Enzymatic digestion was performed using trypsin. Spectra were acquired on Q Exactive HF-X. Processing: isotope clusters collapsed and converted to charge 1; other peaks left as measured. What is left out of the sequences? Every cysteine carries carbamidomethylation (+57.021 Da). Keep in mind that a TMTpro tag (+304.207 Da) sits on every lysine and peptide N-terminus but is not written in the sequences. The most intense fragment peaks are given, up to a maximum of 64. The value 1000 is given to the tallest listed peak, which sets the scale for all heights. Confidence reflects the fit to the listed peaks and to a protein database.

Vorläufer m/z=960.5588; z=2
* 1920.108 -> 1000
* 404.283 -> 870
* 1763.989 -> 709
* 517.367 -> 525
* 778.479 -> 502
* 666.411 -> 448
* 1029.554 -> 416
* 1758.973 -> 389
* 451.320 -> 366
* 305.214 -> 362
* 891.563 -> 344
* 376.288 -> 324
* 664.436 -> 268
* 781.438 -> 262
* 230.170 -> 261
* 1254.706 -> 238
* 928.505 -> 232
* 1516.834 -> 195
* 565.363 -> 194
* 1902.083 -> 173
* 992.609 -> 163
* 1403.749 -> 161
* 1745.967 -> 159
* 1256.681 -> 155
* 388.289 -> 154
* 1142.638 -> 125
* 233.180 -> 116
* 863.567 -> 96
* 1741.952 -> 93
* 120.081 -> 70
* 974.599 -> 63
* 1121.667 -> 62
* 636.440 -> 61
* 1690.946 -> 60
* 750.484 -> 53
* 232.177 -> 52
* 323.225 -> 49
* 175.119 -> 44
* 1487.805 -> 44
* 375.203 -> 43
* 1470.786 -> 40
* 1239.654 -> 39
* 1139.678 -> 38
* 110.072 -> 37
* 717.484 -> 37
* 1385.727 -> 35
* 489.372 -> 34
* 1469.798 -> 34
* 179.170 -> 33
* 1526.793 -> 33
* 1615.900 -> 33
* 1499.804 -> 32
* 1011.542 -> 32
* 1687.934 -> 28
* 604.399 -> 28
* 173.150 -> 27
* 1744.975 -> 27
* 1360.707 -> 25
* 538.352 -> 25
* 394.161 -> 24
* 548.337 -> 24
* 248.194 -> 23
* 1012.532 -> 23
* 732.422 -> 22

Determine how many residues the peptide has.
It contains 11 residues.

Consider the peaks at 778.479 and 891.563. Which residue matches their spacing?
The distance between the peaks is 113.084, which fits the residue mass of leucine or isoleucine (L/I), 113.084.

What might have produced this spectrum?
VLFNITFDTNK [99%]

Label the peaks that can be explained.
120.081 -> immonium F, 305.214 -> cleaved tag, 375.203 -> int. LFN, 376.288 -> a1, 404.283 -> b1, 451.320 -> y1, 489.372 -> a2, 517.367 -> b2, 548.337 -> y2-NH3, 565.363 -> y2, 636.440 -> a3, 664.436 -> b3, 666.411 -> y3, 750.484 -> a4, 778.479 -> b4, 781.438 -> y4, 863.567 -> a5, 891.563 -> b5, 928.505 -> y5, 974.599 -> b6-H2O, 992.609 -> b6, 1011.542 -> y6-H2O, 1012.532 -> y6-NH3, 1029.554 -> y6, 1121.667 -> b7-H2O, 1139.678 -> b7, 1142.638 -> y7, 1239.654 -> y8-NH3, 1254.706 -> b8, 1256.681 -> y8, 1385.727 -> y9-H2O, 1403.749 -> y9, 1469.798 -> b10, 1499.804 -> y10-NH3, 1516.834 -> y10, 1920.108 -> parent

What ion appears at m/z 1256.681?
m/z 1256.681 represents y8, namely the last 8 residues (NITFDTNK), charge 1+.

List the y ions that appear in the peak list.
y1, y2, y3, y4, y5, y6, y7, y8, y9 and y10.